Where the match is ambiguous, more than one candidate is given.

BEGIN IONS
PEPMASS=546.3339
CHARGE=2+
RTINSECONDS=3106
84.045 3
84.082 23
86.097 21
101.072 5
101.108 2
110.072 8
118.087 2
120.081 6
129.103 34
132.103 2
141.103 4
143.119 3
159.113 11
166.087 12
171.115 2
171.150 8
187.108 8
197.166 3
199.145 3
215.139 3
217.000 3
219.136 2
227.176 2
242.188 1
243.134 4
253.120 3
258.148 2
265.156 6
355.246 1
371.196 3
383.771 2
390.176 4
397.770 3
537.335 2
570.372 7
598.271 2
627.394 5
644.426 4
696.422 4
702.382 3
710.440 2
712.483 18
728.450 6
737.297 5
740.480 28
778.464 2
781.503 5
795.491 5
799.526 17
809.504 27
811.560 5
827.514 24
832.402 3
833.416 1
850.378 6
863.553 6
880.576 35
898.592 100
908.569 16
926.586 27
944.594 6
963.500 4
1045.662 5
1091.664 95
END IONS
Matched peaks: 166.087 = y1, 265.156 = y2, 199.145 = b2, 355.246 = b3, 570.372 = b5, 627.394 = b6, 740.480 = b7, 827.514 = b8, 926.586 = b9, 809.504 = b8-H2O, 908.569 = b9-H2O, 171.150 = a2, 712.483 = a7, 898.592 = a9, 537.335 = prec-H2O^2+, 1091.664 = prec, 258.148 = internal GLS, 84.082 = imm K-NH3, 86.097 = imm L/I, 101.108 = imm K, 120.081 = imm F
Proposed sequence: VVRSKGLSVF - 99%
Modified residues: none | Elemental formula: C50H86N14O13 | Intensity explained: 64% | Protein match: Transmembrane glycoprotein NMB (GPNMB, Q14956)

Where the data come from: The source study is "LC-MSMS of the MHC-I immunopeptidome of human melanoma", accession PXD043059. The specimen is from Homo sapiens. Sample conditions: extract: MHC class I immunoprecipitated peptides. Enzyme field: none; sample not digested. Instrument: orbitrap.